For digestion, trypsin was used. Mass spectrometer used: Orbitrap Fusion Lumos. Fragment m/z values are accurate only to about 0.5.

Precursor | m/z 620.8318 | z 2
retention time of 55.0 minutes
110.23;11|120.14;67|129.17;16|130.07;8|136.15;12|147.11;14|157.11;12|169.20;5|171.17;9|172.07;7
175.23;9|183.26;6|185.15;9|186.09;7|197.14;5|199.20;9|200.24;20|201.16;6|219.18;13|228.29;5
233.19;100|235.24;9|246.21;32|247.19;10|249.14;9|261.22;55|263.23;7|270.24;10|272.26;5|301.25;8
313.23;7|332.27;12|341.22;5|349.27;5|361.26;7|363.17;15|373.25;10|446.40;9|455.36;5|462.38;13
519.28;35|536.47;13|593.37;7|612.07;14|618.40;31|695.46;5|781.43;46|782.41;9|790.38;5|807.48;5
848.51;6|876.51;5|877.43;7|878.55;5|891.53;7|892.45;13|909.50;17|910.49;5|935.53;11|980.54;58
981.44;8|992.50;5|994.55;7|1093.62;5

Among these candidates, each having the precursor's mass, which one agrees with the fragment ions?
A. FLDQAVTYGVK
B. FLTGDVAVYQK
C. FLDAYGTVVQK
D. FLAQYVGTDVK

D (FLAQYVGTDVK). The b and y ions that match come to 5 for A, 4 for B, 4 for C and 13 for D.

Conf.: 0.99
Ion assignments:
| m/z | ion |
|---|---|
| 147.11 | y1 |
| 246.21 | y2 |
| 361.26 | y3 |
| 462.38 | y4 |
| 519.28 | y5 |
| 618.40 | y6 |
| 781.43 | y7 |
| 909.50 | y8 |
| 455.36 | y8++ |
| 980.54 | y9 |
| 1093.62 | y10 |
| 261.22 | b2 |
| 332.27 | b3 |
| 129.17 | y1-H2O |
| 228.29 | y2-H2O |
| 891.53 | y8-H2O |
| 892.45 | y8-NH3 |
| 446.40 | y8-H2O++ |
| 233.19 | a2 |
| 612.07 | prec-H2O++ |
| 136.15 | imm Y |
| 782.41 | y7 isotope |
| 910.49 | y8 isotope |
| 981.44 | y9 isotope |